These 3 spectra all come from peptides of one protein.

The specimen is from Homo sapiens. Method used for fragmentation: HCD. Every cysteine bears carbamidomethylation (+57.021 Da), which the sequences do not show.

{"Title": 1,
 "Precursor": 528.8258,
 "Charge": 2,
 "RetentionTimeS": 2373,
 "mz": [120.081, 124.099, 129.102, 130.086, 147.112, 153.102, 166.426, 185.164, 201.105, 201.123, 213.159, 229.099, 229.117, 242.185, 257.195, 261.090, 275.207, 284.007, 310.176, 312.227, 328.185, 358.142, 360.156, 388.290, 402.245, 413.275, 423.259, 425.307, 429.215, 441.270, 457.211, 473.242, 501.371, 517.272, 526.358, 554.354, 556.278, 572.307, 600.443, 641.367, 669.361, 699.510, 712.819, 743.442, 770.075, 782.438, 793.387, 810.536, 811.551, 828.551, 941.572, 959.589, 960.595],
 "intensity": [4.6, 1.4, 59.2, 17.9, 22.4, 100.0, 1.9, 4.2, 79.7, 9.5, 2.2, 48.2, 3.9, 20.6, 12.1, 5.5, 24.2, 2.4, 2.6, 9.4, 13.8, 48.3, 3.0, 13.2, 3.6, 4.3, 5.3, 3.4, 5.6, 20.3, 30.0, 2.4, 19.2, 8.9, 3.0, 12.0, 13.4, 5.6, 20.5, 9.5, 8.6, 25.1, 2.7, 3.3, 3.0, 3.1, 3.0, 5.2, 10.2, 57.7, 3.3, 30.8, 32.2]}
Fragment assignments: 147.112 y1 +K | 275.207 y2 +K | 388.290 y3 +L | 501.371 y4 +L | 600.443 y5 +V | 699.510 y6 +V | 828.551 y7 +E | 959.589 y8 +M | 229.099 b2 +PM | 358.142 b3 +E | 457.211 b4 +V | 556.278 b5 +V | 669.361 b6 +L | 782.438 b7 +L | 129.102 y1-H2O | 130.086 y1-NH3 | 257.195 y2-H2O | 810.536 y7-H2O | 941.572 y8-H2O | 201.105 a2 | 429.215 a4 | 641.367 a6 | 185.164 internal-VL-CO | 201.123 internal-EV-CO | 213.159 internal-VL | 229.117 internal-EV | 242.185 internal-LK | 261.090 internal-ME | 310.176 internal-EVV-H2O | 312.227 internal-VVL | 328.185 internal-EVV | 360.156 internal-MEV | 425.307 internal-VVLL | 441.270 internal-EVVL | 960.595 y8+i
Peptide call: PMEVVLLKK
Conf.: 99%

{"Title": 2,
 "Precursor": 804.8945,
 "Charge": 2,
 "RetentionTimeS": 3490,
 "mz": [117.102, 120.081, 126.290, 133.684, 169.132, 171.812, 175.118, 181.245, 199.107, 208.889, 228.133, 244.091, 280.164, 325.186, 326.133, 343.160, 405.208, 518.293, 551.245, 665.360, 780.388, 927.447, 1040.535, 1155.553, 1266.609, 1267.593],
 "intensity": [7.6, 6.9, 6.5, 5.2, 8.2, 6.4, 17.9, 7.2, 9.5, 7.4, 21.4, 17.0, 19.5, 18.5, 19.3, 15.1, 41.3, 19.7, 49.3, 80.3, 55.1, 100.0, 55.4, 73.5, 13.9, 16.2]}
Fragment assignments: 175.118 y1 +R | 405.208 y3 +TE | 518.293 y4 +I | 665.360 y5 +F | 780.388 y6 +D | 927.447 y7 +F | 1040.535 y8 +L | 1155.553 y9 +D | 1266.609 y10-NH3 | 551.245 b5-H2O | 199.107 a2 | 228.133 internal-VQ | 244.091 internal-QD | 325.186 internal-PVQ | 343.160 internal-VQD | 120.081 immonium F
Peptide call: EPVQDLFDFITER
Conf.: 99%

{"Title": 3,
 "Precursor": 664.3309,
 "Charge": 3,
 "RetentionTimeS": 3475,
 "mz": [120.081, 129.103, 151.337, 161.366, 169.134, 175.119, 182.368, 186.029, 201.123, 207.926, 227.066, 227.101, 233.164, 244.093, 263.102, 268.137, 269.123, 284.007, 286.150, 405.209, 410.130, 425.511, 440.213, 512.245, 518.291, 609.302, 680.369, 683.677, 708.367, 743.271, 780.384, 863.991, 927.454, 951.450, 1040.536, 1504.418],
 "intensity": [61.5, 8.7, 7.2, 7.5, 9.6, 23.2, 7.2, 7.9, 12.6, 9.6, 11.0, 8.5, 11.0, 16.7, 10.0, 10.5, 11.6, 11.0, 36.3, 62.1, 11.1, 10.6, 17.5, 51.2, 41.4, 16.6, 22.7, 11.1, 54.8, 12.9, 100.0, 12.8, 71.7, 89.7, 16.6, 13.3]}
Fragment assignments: 175.119 y1 +R | 405.209 y3 +TE | 518.291 y4 +I | 780.384 y6 +DF | 927.454 y7 +F | 1040.536 y8 +L | 286.150 b2 +ER | 512.245 b4 +PE | 609.302 b5 +P | 708.367 b6 +V | 951.450 b8 +QD | 268.137 b2-H2O | 269.123 b2-NH3 | 680.369 a6 | 227.101 internal-PE | 244.093 internal-QD | 263.102 internal-FD | 440.213 internal-PVQD | 120.081 immonium F
Peptide call: ERPEPVQDLFDFITER
Conf.: 99%

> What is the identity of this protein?
Serine/threonine-protein kinase pim-1 (PIM1, P11309).

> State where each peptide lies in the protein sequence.
PMEVVLLKK (87-95), ERPEPVQDLFDFITER (121-136), EPVQDLFDFITER (124-136).

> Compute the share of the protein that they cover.
Residues covered: 25; residues in the protein: 313; coverage: 8%.